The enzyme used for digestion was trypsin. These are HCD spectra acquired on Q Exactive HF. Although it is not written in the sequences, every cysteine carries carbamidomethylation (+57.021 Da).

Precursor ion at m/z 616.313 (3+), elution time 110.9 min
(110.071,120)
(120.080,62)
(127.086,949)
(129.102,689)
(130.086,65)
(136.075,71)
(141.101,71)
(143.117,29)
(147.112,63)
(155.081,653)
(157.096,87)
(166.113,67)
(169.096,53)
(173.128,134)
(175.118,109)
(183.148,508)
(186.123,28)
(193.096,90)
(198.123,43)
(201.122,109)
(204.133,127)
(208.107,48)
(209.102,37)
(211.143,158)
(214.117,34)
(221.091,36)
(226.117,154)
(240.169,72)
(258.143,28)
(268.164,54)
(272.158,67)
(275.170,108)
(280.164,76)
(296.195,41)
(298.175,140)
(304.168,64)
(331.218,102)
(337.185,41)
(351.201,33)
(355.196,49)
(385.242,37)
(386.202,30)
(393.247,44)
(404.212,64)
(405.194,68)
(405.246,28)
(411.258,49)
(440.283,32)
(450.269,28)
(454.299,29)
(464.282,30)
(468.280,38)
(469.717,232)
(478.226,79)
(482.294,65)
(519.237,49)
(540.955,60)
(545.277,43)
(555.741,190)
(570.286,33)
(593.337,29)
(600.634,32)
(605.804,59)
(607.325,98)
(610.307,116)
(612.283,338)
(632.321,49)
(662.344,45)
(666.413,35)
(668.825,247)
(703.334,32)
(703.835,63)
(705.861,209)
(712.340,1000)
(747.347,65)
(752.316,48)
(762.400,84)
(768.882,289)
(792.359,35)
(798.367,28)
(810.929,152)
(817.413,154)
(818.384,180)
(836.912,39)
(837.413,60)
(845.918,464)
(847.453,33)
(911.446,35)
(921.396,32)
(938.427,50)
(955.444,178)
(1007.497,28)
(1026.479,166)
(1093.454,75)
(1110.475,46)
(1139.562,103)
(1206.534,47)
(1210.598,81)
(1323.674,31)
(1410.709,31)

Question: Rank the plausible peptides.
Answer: GVGPISLIGDESDFERR
Estimated confidence: confident, 99%

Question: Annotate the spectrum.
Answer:
  175.118 y(1)
  331.218 y(2)
  166.113 y(2)++
  607.325 y(4)
  304.168 y(4)++
  405.194 y(6)++
  938.427 y(7)
  469.717 y(7)++
  1110.475 y(9)
  555.741 y(9)++
  612.283 y(10)++
  668.825 y(11)++
  712.340 y(12)++
  768.882 y(13)++
  817.413 y(14)++
  545.277 y(14)+++
  845.918 y(15)++
  157.096 b(2)
  214.117 b(3)
  836.912 b(16)++
  792.359 y(6)-NH3
  921.396 y(7)-NH3
  1093.454 y(9)-NH3
  1206.534 y(10)-NH3
  703.334 y(12)-H2O++
  837.413 y(15)-NH3++
  129.102 a(2)
  186.123 a(3)
  610.307 p-H2O+++
  127.086 internal GP-CO
  155.081 internal GP
  173.128 internal IS-CO
  183.148 internal PI-CO
  201.122 internal IS
  211.143 internal PI
  268.164 internal GPI
  280.164 internal PIS-H2O
  298.175 internal PIS
  355.196 internal GPIS
  411.258 internal PISL
  120.080 immonium F